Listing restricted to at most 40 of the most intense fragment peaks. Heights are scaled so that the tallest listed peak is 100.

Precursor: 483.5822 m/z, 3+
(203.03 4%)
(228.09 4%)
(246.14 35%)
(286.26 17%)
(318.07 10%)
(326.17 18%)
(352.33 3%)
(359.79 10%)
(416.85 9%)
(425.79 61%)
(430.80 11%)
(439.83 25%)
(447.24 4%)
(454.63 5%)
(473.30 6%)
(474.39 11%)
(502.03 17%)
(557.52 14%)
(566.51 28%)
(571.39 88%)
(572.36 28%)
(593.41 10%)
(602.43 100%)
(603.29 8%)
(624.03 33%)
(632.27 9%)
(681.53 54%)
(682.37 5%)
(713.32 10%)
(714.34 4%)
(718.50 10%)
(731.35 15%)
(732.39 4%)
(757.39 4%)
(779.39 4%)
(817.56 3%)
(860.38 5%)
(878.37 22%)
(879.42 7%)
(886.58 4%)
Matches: {"SN(+0.98)DEGKVFPLDVK": 0.98}
PTMs: deamidation on N2; Monoisotopic mass: 1447.7195 Da; Precursor mass error: +3.7 ppm; Intensity explained: 83%; Backbone bonds with an ion: 10 of 12; Protein: Co-chaperonin GroES (groES, A0A4Q0T2Y8); Position in protein: 50-62; Precursor neutral mass: 1447.725 Da; Stretches of unproven order: L10-D11, V12-K13
Matched peaks: b2 at 203.03, y2 at 246.14, y5++ at 286.26, b3 at 318.07, y6++ at 359.79, b8-H2O++ at 430.80, b8++ at 439.83, b4 at 447.24, y12+++ at 454.63, y8++ at 473.30, y4 at 474.39, y9++ at 502.03, y10-H2O++ at 557.52, y10++ at 566.51, y5 at 571.39, y5 isotope at 572.36, b11-H2O++ at 593.41, b11++ at 602.43, y11++ at 624.03, b6 at 632.27, y12++ at 681.53, b7-H2O at 713.32, y6 at 718.50, b7 at 731.35, b7 isotope at 732.39, y7 at 817.56, b8-H2O at 860.38, b8 at 878.37, b8 isotope at 879.42

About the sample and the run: The material is from Granulicella sp. Sample conditions: strain: 5B5; genome: CP046444; material: cells (cytosolic protein extract); time: day 4 of growth; medium: PSYL5 medium. Proteins were subjected to digestion with trypsin. Precursors were fragmented using CID; instrument: LTQ Orbitrap Velos. Low-resolution MS/MS; allow 0.5 m/z on fragment masses.